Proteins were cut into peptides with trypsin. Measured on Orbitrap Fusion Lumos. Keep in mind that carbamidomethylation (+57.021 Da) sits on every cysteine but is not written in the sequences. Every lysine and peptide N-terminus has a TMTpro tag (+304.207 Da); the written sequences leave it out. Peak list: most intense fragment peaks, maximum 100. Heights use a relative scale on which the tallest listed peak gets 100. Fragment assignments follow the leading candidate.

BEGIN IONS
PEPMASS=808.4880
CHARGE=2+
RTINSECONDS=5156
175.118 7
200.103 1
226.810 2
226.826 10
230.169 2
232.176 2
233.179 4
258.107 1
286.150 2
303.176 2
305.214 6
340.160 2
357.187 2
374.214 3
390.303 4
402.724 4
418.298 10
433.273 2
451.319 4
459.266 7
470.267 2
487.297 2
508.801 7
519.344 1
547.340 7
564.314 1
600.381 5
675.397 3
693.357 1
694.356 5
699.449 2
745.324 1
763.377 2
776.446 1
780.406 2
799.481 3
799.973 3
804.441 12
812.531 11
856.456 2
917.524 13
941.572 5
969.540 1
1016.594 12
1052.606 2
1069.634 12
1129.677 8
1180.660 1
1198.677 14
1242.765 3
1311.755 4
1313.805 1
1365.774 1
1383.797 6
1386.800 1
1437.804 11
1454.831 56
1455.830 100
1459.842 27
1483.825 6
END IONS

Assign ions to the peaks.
[(175.118, "y1"), (286.150, "y2-NH3"), (303.176, "y2"), (305.214, "intact tag"), (357.187, "y3-NH3"), (374.214, "y3"), (390.303, "a1"), (418.298, "b1"), (470.267, "y4-NH3"), (487.297, "y4"), (519.344, "a2"), (547.340, "b2"), (600.381, "y5"), (675.397, "b3"), (699.449, "y6"), (776.446, "a4"), (799.481, "parent-H2O 2+"), (799.973, "parent-NH3 2+"), (804.441, "b4"), (812.531, "y7"), (917.524, "b5"), (941.572, "y8"), (1016.594, "b6"), (1052.606, "y9-NH3"), (1069.634, "y9"), (1129.677, "b7"), (1180.660, "y10-H2O"), (1198.677, "y10"), (1242.765, "b8"), (1313.805, "b9")]

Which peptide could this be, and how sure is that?
1. LEQELVLLAQR: high

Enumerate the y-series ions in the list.
y1, y2, y3, y4, y5, y6, y7, y8, y9 and y10.